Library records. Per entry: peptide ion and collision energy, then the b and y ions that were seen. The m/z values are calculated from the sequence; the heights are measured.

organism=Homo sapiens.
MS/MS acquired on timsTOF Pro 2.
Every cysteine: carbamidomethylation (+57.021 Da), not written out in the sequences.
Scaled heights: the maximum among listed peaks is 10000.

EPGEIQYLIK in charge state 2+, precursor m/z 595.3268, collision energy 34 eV
963.55 <5493> "y8"
906.53 <1892> "y7"
777.49 <2703> "y6"
664.40 <10000> "y5"
654.31 <5137> "b6"
536.34 <4866> "y4"
413.17 <3154> "b4"
373.28 <5317> "y3"
260.20 <7388> "y2"

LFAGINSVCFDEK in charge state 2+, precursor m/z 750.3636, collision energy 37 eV
1239.57 <4363> "y11"
1168.53 <8364> "y10"
998.42 <7456> "y8"
884.38 <8911> "y7"
797.35 <9819> "y6"
698.28 <9453> "y5"
538.25 <4727> "y4"
502.30 <9453> "b5"
261.16 <10000> "b2"

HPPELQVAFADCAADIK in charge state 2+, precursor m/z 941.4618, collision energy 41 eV
1090.57 <2065> "b10"
1081.50 <4673> "y10"
1010.46 <6196> "y9"
872.46 <2935> "b8"
801.43 <4456> "b7"
792.36 <2174> "y7"
677.33 <5654> "y6"
260.20 <10000> "y2"

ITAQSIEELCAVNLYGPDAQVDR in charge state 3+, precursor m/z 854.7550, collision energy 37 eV
1429.70 <3635> "b13"
1417.71 <5557> "y13"
1315.66 <3132> "b12"
1247.60 <1010> "y11"
1216.59 <2020> "b11"
1133.56 <3333> "y10"
1020.47 <5557> "y9"
985.52 <5859> "b9"
872.44 <7476> "b8"
857.41 <9194> "y8"
800.39 <10000> "y7"
743.39 <7578> "b7"
703.34 <4243> "y6"
624.30 <2930> "y11++"
614.35 <909> "b6"
588.31 <8989> "y5"
517.27 <6362> "y4"
414.23 <7373> "b4"
400.70 <9697> "y7++"

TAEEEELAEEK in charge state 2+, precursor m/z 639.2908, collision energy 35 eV
1105.49 <3650> "y9"
976.45 <7300> "y8"
847.40 <7383> "y7"
802.35 <2460> "b7"
718.36 <10000> "y6"
589.32 <4443> "y5"
560.22 <4126> "b5"
476.24 <6982> "y4"
405.20 <3333> "y3"

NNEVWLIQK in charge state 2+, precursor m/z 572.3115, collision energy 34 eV
1029.57 <5220> "y8"
915.53 <3479> "y7"
786.49 <2246> "y6"
756.37 <3188> "b6"
687.42 <7681> "y5"
643.28 <2681> "b5"
501.34 <2246> "y4"
457.20 <4131> "b4"
388.26 <10000> "y3"
358.14 <5073> "b3"
275.17 <8696> "y2"
229.09 <5361> "b2"